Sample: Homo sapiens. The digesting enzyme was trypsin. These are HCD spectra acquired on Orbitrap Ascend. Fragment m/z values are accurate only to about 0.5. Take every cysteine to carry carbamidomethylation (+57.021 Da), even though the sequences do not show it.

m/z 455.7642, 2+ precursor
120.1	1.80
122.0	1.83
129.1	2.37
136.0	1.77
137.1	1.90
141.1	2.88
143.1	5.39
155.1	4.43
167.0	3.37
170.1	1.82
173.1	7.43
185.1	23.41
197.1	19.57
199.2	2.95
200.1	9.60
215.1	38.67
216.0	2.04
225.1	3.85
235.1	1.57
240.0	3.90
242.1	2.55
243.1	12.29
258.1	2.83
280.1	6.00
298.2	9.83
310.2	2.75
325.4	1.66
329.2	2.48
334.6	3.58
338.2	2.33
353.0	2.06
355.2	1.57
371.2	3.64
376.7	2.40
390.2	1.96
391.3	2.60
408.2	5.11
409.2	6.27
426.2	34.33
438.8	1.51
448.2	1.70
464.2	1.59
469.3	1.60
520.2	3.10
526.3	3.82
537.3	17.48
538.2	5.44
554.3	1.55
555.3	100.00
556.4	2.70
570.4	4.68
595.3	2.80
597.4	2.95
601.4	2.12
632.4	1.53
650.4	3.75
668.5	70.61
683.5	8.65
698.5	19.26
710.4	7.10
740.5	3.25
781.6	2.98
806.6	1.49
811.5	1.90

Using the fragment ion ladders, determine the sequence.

The precursor sits at m/z 455.7642 with charge 2+, so the neutral mass is 909.514 Da.

From a start of water plus a proton (19.018), the y ions read from the C-terminal end:
y 185.1: +166.1 = a gap, left open
y 298.2: +113.1 = L/I
y 426.2: +128.0 = K/Q
y 555.3: +129.1 = E
y 668.5: +113.2 = L/I
y 781.6: +113.1 = L/I
Spacing between the final y ion and MH+: 128.9 = E

These singly charged ions give only part of the sequence: ELLE(K/Q)L{166.1}. L stands for leucine or isoleucine, which have the same mass.

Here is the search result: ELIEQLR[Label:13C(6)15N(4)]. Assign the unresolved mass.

Gap 166.1 -> R[Label:13C(6)15N(4)] (166.109)
The peptide's calculated mass is 909.516 Da.

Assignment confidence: confident, 99%
Fragment assignments: y1-H2O 167.0; y1 185.1; a2 215.1; b2-H2O 225.1; b2 243.1; y2-H2O 280.1; y2 298.2; b3-H2O 338.2; y6++ 391.3; y3-H2O 408.2; y3-NH3 409.2; y3 426.2; y4-H2O 537.3; y4 555.3; y4 iso1 556.4; b5-H2O 595.3; y5-H2O 650.4; y5 668.5; a6 698.5; y6 781.6